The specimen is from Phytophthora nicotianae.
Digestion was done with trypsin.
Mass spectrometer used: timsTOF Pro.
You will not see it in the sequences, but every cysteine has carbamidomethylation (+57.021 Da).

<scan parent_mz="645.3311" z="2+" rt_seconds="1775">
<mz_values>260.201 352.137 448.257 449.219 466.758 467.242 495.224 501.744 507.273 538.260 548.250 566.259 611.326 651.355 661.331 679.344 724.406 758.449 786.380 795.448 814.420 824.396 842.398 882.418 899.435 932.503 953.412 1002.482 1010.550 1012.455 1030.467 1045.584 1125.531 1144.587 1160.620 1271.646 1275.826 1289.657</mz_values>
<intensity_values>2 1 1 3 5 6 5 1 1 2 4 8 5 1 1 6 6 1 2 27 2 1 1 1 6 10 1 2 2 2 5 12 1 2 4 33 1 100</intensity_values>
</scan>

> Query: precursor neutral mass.
1288.648 Da [(m/z − 1.00728) × 2].

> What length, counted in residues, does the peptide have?
11 amino acid residues.

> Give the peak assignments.
260.201 (y2 +LK), 448.257 (y4 +GM), 611.326 (y5 +Y), 724.406 (y6 +I), 795.448 (y7 +A), 932.503 (y8 +H), 466.758 (y8(2+)), 1045.584 (y9 +L), 1160.620 (y10 +D), 495.224 (b4), 566.259 (b5 +A), 679.344 (b6 +I), 842.398 (b7 +Y), 899.435 (b8 +G), 1030.467 (b9 +M), 548.250 (b5-H2O), 661.331 (b6-H2O), 824.396 (b7-H2O), 1012.455 (b9-H2O), 1125.531 (b10-H2O), 1002.482 (a9), 1289.657 (p), 352.137 (internal YGM)

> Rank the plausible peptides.
EDLHAIYGMLK
Estimated confidence: 99%

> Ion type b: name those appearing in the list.
b4, b5, b6, b7, b8 and b9.

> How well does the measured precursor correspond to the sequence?
The calculated m/z equals 645.3316; accordingly, the error equals -0.7 ppm.

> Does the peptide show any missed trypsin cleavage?
No, none.

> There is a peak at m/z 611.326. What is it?
m/z 611.326 is assigned as y5, that is, the last 5 residues (YGMLK), charge 1+.